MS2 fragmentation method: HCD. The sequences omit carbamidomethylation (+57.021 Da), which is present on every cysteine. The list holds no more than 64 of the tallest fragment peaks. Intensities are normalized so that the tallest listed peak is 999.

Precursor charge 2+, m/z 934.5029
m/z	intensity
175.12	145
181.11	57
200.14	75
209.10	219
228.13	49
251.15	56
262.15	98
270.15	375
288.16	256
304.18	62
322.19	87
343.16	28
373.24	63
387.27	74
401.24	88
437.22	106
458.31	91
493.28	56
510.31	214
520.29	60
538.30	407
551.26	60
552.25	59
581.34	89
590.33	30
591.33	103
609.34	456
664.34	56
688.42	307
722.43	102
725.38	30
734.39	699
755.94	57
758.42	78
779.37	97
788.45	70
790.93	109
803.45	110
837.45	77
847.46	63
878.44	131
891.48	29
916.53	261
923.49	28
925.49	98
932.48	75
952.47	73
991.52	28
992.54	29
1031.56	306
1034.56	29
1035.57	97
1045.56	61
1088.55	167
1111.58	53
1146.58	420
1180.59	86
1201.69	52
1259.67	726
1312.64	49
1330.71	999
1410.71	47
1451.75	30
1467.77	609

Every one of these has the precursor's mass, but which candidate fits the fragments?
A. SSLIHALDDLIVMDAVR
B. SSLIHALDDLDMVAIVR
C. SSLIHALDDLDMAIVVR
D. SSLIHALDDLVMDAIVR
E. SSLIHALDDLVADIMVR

Option B: SSLIHALDDLDMVAIVR. Matching b and y ions: 18 for A, 23 for B, 20 for C, 21 for D and 18 for E.

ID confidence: 99%
Ions assigned: y1 175.12; internal HA-CO 181.11; internal HA 209.10; internal IH 251.15; b3-H2O 270.15; b3 288.16; internal IHA 322.19; a4 373.24; y3 387.27; b4 401.24; internal HALD 437.22; y4 458.31; a5 510.31; b5-H2O 520.29; b5 538.30; a6 581.34; b6-H2O 591.33; b6 609.34; y6 688.42; b7 722.43; y13-H2O++ 725.38; y13++ 734.39; y14++ 790.93; y7 803.45; b8 837.45; y15++ 847.46; y8 916.53; parent-H2O++ 925.49; b9 952.47; y9 1031.56; y10 1146.58; b11 1180.59; y11 1259.67; y12 1330.71; b13 1410.71; y13 1467.77